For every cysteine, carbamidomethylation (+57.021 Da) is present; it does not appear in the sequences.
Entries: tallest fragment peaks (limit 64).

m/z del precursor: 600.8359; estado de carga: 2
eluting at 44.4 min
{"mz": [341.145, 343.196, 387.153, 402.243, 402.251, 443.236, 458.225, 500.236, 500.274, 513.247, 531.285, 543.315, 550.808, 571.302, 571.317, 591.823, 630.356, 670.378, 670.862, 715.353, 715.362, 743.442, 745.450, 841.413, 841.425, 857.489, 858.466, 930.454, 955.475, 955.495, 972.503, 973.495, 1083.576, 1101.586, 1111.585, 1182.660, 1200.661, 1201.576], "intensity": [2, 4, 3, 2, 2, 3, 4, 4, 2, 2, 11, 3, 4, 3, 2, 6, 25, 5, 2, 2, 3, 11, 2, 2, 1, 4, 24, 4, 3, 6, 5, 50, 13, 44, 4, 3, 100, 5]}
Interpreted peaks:
y3 +LNR 402.243
y4 +E 531.285
y5 +V 630.356
y6 +L 743.442
y7 +N[Deamidated] 858.466
y8 +D 973.495
y9 +K 1101.586
b3 +VKD 343.196
b4 +N[Deamidated] 458.225
b5 +L 571.302
b6 +V 670.378
y7-NH3 841.425
y8-H2O 955.475
y9-H2O 1083.576
a5 543.315
p-H2O^2+ 591.823
p 1200.661
Best hit: VKDN[Deamidated]LVELNR
Probability correct: 99%
Mods: deamidation on N4 | Theoretical neutral mass: 1199.6510 Da

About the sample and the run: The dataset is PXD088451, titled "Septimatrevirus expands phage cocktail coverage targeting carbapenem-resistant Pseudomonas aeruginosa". Proteins extracted in SDT buffer at 95°C, FASP digestion with trypsin, peptides extracted with formic acid/acetonitrile into PEG-preloaded vials; nanoLC (RSLC, 2-column, 108 min) DDA on timsTOF HT. Protease for the digest: trypsin. The data come from timsTOF HT.